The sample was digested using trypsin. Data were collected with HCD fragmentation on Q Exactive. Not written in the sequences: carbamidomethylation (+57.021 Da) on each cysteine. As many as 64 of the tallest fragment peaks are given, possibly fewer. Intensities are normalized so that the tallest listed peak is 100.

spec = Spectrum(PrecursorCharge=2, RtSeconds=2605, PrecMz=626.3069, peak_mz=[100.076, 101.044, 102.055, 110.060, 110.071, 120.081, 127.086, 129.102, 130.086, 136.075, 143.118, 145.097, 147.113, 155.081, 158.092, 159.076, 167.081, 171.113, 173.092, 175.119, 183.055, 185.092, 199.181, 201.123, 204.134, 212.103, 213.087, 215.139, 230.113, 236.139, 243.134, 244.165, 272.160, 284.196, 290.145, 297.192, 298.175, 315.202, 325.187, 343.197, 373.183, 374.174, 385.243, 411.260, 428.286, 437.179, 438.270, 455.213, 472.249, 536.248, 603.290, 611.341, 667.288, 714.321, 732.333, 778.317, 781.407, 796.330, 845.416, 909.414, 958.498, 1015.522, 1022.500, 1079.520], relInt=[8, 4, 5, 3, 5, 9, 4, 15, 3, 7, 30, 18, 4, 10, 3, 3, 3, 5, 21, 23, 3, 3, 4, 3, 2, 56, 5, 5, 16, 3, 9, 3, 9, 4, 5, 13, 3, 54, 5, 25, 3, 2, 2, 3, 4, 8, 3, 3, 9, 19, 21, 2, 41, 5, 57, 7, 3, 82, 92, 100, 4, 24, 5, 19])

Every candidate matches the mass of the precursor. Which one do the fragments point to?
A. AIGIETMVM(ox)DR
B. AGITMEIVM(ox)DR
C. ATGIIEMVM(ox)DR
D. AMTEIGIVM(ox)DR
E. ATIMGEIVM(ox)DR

Answer: C
Counting the matched b and y ions gives 5 for A, 8 for B, 13 for C, 5 for D and 7 for E.

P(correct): 99%
Ions assigned:
y1	175.119
y2	290.145
y3	437.179
y4	536.248
y5	667.288
y6	796.330
y7	909.414
y7 2+	455.213
y8	1022.500
y9	1079.520
b2	173.092
b3	230.113
b4	343.197
y1-NH3	158.092
y3-CH4SO	373.183
y4-CH4SO	472.249
y5-CH4SO	603.290
y6-CH4SO	732.333
y6-H2O	778.317
y7-CH4SO	845.416
y8-CH4SO	958.498
y9-CH4SO	1015.522
b2-H2O	155.081
b3-H2O	212.103
b4-H2O	325.187
b5-H2O	438.270
a2	145.097
a4	315.202
int GI-CO	143.118
int TG	159.076
int GI	171.113
int IE-CO	215.139
int IE	243.134
int TGI	272.160
int GII	284.196
int IEM	374.174
int TGII	385.243
imm E	102.055